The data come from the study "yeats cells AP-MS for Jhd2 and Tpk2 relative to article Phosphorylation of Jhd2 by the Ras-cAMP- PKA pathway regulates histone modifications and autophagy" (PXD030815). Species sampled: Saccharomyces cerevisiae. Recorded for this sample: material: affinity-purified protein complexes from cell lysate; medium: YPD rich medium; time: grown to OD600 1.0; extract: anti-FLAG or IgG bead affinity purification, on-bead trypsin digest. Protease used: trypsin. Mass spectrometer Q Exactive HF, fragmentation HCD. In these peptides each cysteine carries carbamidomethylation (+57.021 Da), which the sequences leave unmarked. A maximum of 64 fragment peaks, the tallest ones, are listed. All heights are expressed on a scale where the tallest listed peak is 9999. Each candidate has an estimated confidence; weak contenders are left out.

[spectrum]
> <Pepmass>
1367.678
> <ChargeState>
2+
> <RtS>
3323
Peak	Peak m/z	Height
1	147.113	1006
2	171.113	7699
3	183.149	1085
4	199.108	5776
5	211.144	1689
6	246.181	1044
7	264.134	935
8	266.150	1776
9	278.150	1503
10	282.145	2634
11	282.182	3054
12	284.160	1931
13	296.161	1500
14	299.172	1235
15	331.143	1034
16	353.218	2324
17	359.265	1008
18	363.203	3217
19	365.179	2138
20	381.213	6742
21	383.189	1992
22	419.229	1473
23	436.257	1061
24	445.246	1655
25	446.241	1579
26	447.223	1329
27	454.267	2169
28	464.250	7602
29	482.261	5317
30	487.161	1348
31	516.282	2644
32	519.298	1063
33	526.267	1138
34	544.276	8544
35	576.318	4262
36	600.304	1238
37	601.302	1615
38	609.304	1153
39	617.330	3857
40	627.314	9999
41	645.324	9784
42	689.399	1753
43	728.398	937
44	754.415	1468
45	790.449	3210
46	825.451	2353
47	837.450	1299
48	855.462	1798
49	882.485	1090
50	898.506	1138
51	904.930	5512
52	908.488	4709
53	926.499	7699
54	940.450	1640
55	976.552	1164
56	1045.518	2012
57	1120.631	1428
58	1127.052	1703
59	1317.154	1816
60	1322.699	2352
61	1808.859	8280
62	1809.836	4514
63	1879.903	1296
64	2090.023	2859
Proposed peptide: TPPSVYPLAPGCGDTTGSSVTLGCLVK, probability 0.99
Chemical formula: C118H192N30O40S2; Calculated monoisotopic mass: 2733.3354 Da; Share of listed intensity explained: 84%; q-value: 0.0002
Fragment ions: y1 = 147.113 | y2 = 246.181 | y3 = 359.265 | y4 = 519.298 | y5 = 576.318 | y6 = 689.399 | y7 = 790.449 | y9 = 976.552 | y13 = 1322.699 | y18 = 1808.859 | y18²⁺ = 904.930 | y19 = 1879.903 | y19²⁺ = 940.450 | y21 = 2090.023 | y21²⁺ = 1045.518 | y22²⁺ = 1127.052 | y26²⁺ = 1317.154 | b2 = 199.108 | b3 = 296.161 | b4 = 383.189 | b5 = 482.261 | b6 = 645.324 | b8 = 855.462 | b9 = 926.499 | b3-H2O = 278.150 | b4-H2O = 365.179 | b5-H2O = 464.250 | b6-H2O = 627.314 | b8-H2O = 837.450 | b9-H2O = 908.488 | a2 = 171.113 | a5 = 454.267 | a6 = 617.330 | a9 = 898.506 | int(PL-CO) = 183.149 | int(PL) = 211.144 | int(PPS-H2O) = 264.134 | int(PSV-H2O) = 266.150 | int(PPS) = 282.145 | int(PLA) = 282.182 | int(PSV) = 284.160 | int(LGC) = 331.143 | int(PPSV) = 381.213 | int(PLAPG) = 436.257 | int(YPLA) = 445.246 | int(PSVY) = 447.223 | int(PGCGD) = 487.161 | int(PPSVY) = 544.276